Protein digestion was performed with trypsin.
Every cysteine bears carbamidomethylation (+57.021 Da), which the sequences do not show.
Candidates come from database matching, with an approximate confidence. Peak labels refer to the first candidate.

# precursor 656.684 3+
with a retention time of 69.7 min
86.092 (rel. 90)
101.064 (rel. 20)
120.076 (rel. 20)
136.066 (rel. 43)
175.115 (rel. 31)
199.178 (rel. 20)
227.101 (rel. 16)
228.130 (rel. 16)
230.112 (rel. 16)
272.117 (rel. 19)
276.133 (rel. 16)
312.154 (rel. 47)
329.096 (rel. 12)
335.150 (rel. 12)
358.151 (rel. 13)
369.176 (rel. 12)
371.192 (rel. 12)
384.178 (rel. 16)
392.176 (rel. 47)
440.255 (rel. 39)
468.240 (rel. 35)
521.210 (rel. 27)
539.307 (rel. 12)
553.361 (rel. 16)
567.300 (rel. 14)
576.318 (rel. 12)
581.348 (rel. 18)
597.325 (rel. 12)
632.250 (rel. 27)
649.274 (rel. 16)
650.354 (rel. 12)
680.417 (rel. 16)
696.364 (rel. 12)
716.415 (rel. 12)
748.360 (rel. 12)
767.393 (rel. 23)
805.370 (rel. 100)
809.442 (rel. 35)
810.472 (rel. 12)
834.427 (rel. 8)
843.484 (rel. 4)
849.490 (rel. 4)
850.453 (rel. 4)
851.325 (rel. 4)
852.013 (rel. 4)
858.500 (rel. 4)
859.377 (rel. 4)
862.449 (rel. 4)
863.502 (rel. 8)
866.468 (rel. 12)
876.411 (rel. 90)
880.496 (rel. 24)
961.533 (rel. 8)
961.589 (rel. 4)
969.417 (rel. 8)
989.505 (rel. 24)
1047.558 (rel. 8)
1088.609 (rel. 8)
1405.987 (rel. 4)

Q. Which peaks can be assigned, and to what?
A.
m/z 175.115: y1 +R
m/z 335.150: y2 +C
m/z 392.176: y3 +G
m/z 521.210: y4 +E
m/z 649.274: y5 +Q
m/z 748.360: y6 +V
m/z 805.370: y7 +G
m/z 876.411: y8 +A
m/z 989.505: y9 +I
m/z 1088.609: y10 +V
m/z 581.348: b6
m/z 680.417: b7 +V
m/z 809.442: b8 +E
m/z 880.496: b9 +A
m/z 632.250: y5-NH3
m/z 859.377: y8-NH3
m/z 862.449: b9-H2O
m/z 961.533: b10-H2O
m/z 312.154: internal PVD
m/z 369.176: internal PVDG
m/z 371.192: internal VDGV

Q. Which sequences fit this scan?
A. LPVDGVVEAVIAGVQEGCR
Conf.: 99%

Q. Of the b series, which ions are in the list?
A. b6, b7, b8 and b9.

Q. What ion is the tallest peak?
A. It is y7 at m/z 805.370: the last 7 residues (GVQEGCR), charge 1+.

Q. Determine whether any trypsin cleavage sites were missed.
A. None present.

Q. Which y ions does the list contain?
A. y1, y2, y3, y4, y5, y6, y7, y8, y9 and y10.